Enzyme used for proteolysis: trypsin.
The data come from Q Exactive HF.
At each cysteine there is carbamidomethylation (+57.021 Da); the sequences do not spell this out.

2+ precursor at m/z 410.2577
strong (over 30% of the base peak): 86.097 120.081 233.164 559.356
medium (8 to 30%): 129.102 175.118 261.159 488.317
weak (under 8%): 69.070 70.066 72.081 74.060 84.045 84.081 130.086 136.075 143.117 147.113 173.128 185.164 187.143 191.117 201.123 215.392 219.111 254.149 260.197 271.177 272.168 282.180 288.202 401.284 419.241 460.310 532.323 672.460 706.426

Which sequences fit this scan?
1. IFASILR - very high, 99%

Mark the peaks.
m/z 86.097: Imm-L/I
m/z 120.081: Imm-F
m/z 233.164: a_2
m/z 559.356: y_5
m/z 261.159: b_2
m/z 175.118: y_1
m/z 488.317: y_4
m/z 706.426: y_6
m/z 201.123: int(SI)
m/z 271.177: y_2-NH3
m/z 191.117: int(FA-CO)
m/z 288.202: y_2
m/z 401.284: y_3
m/z 173.128: int(SI-CO)
m/z 219.111: int(FA)

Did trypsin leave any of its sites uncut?
It has none.

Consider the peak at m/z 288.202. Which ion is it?
The peak at m/z 288.202 is y_2: the last 2 residues (LR), charge 1+.

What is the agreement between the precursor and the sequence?
Using the theoretical m/z of 410.2580, one obtains an error of -0.7 ppm.